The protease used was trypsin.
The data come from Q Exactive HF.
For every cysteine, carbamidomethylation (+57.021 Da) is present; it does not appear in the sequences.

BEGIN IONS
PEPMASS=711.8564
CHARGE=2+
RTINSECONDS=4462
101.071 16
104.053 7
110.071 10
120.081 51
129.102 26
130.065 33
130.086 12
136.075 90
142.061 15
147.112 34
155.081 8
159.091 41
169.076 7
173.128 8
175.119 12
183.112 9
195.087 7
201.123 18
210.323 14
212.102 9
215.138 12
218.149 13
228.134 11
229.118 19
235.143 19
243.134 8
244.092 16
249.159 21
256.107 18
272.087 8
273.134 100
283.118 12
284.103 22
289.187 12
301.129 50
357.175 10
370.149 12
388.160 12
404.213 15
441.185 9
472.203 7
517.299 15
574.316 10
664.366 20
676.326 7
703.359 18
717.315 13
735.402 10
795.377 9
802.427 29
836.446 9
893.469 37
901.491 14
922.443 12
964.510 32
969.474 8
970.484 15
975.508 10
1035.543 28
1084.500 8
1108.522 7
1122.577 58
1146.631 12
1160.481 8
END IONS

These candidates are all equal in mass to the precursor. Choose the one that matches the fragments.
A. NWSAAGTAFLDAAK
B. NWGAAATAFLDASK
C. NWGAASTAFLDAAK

A

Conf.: almost certain
Interpreted peaks: 120.081 -> F immonium | 129.102 -> y1-H2O | 130.086 -> y1-NH3 | 147.112 -> y1 | 159.091 -> W immonium | 201.123 -> y2-NH3 | 218.149 -> y2 | 229.118 -> int LD | 273.134 -> a2 | 283.118 -> b2-H2O | 284.103 -> b2-NH3 | 289.187 -> y3 | 301.129 -> b2 | 370.149 -> b3-H2O | 388.160 -> b3 | 404.213 -> y4 | 441.185 -> b4-H2O | 517.299 -> y5 | 664.366 -> y6 | 735.402 -> y7 | 836.446 -> y8 | 893.469 -> y9 | 964.510 -> y10 | 1035.543 -> y11 | 1122.577 -> y12
Likely interfering peptide: WTTDNVLSSDIVVEDQIAK, charge 3, m/z 711.69; its peaks: 574.316 -> y5 | 703.359 -> y6 | 717.315 -> b6 | 802.427 -> y7 | 901.491 -> y8